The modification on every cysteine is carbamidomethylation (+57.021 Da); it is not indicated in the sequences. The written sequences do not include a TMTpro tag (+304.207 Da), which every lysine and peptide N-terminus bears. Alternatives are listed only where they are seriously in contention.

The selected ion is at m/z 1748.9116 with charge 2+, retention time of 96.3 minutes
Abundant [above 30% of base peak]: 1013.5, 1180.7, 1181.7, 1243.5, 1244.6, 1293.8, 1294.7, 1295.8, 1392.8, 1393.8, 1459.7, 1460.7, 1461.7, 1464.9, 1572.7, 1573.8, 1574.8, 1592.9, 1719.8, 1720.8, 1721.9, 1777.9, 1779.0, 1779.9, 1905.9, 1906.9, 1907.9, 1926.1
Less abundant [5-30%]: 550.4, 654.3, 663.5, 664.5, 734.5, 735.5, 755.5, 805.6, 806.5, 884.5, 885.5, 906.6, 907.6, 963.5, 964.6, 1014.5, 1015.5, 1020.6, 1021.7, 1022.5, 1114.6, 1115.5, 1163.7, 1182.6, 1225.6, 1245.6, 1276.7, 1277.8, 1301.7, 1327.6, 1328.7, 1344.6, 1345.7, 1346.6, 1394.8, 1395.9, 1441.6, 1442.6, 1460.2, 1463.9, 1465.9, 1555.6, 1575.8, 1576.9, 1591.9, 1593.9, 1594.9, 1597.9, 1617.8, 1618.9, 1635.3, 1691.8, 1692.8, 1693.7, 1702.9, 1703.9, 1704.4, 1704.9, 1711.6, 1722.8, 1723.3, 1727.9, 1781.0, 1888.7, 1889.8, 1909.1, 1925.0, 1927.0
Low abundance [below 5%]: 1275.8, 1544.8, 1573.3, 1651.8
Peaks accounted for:
  550.4 y2
  654.3 b3
  663.5 y3
  664.5 y3 13C
  734.5 y4
  735.5 y4 13C
  755.5 b4
  805.6 y5
  806.5 y5 13C
  884.5 b5
  885.5 b5 13C
  906.6 y6
  907.6 y6 13C
  963.5 y7
  1013.5 b6
  1014.5 b6 13C
  1020.6 y8
  1021.7 y8 13C
  1114.6 b7
  1115.5 b7 13C
  1163.7 y9-NH3
  1180.7 y9
  1181.7 y9 13C
  1225.6 b8-H2O
  1243.5 b8
  1244.6 b8 13C
  1275.8 y10-H2O
  1276.7 y10-NH3
  1277.8 y10-NH3 13C
  1293.8 y10
  1327.6 b9-NH3
  1344.6 b9
  1345.7 b9 13C
  1392.8 y11
  1393.8 y11 13C
  1441.6 b10-H2O
  1442.6 b10-NH3
  1459.7 b10
  1463.9 y12
  1544.8 a11
  1572.7 b11
  1591.9 y13
  1592.9 y13 13C
  1691.8 a12
  1702.9 y14-H2O
  1719.8 b12
  1720.8 y14
  1721.9 y14 13C
  1777.9 y15
  1905.9 b14
  1906.9 b14 13C
  1925.0 y16
Match: TTFTEETETDLFGEQAVLCGGTAALVK 99%
Modifications: only the fixed ones; Calculated monoisotopic mass: 3495.7940 Da; Intensity explained: 57%; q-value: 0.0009; Protein match: Ketol-acid reductoisomerase (NADP(+)) (ilvC, A0ABY3WLM2)

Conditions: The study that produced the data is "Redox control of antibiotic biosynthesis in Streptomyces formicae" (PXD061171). Organism of origin: Streptomyces formicae. Sample details: material: whole-cell biomass; medium: SFM agar; time: 5 days growth. The proteins underwent trypsin digestion. Instrument: Orbitrap Eclipse, CID. Fragment m/z values are accurate only to about 0.5.